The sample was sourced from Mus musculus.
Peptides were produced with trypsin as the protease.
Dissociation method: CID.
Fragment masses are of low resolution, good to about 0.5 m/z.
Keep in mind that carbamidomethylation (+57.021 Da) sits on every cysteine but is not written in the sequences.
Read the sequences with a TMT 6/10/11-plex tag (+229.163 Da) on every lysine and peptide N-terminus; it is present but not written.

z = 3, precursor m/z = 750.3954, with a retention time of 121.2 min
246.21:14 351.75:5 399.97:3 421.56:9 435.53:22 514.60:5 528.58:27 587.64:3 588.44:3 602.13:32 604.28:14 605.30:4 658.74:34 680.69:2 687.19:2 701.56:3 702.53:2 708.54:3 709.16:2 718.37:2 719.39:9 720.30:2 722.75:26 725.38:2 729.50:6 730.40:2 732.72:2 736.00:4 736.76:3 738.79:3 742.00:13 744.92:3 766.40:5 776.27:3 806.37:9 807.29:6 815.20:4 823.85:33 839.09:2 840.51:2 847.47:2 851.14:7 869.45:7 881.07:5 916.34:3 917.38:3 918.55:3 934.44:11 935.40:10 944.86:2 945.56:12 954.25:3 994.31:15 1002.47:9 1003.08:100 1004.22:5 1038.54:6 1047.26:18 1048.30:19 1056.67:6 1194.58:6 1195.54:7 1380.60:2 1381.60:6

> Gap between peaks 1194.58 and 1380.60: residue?
It works out to 186.02, which fits tryptophan (W) (residue mass 186.08).

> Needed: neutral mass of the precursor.
2248.164 Da, which is the difference m/z − 1.00728 multiplied by 3.

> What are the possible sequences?
KNPAWFLQSDNEDAR
Certainty: near certain, 99%

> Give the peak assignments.
246.21 = y2, 604.28 = y5, 719.39 = y6, 806.37 = y7, 934.44 = y8, 1194.58 = y10, 1380.60 = y11, 701.56 = b2, 399.97 = b3^2, 435.53 = b4^2, 528.58 = b5^2, 602.13 = b6^2, 658.74 = b7^2, 722.75 = b8^2, 823.85 = b10^2, 1002.47 = b13^2, 917.38 = y8-17, 605.30 = y5 iso1, 720.30 = y6 iso1

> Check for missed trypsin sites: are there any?
Cleavage did not occur after K1; the total is 1.